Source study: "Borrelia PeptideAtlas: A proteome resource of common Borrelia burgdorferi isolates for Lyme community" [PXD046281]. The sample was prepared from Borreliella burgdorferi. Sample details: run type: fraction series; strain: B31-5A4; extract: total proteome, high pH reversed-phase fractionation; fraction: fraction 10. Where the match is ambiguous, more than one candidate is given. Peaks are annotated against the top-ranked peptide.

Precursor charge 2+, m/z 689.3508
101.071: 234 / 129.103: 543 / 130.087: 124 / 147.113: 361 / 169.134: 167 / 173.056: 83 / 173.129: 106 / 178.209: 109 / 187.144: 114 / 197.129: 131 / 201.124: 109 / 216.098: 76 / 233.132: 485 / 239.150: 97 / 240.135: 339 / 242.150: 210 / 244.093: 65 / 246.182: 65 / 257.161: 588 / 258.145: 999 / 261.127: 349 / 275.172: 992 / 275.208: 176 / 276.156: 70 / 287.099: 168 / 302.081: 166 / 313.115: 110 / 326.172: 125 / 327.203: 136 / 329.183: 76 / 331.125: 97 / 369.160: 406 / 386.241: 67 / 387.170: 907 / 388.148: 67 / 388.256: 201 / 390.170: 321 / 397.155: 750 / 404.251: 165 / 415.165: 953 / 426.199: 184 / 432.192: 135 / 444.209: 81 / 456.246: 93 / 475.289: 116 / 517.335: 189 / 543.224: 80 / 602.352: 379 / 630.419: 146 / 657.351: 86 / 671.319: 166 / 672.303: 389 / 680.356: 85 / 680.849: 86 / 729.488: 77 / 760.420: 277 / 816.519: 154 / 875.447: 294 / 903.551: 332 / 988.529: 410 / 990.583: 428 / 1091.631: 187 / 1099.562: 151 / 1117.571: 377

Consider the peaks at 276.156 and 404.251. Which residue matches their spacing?
The two peaks differ by 128.095; this matches lysine (K), residue mass 128.095.

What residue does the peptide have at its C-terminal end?
K, that is, lysine.

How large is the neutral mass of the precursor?
(m/z − 1.00728) × 2 = 1376.687 Da.

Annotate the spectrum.
y1 +K = 147.113, y2 +E = 276.156, y3 +K = 404.251, y5 +PT = 602.352, y7 +GT = 760.420, y8 +D = 875.447, y9 +L = 988.529, y10 +E = 1117.571, b2 +M(+15.99)L = 261.127, b3 +E = 390.170, y1-H2O = 129.103, y1-NH3 = 130.087, y2-H2O = 258.145, y3-H2O = 386.241, y10-H2O = 1099.562, b2-CH4SO = 197.129, b3-CH4SO = 326.172, a2 = 233.132, p-CH4SO++ = 657.351, internal-PTK = 327.203, internal-PTKE = 456.246

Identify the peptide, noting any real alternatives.
M(+15.99)LELDGTPTKEK
Estimated confidence: 99%

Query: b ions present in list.
b2 and b3.

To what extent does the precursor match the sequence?
Calculation gives m/z 689.3501, hence an error of +1.0 ppm.

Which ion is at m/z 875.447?
m/z 875.447 is y8: the last 8 residues (DGTPTKEK), charge 1+.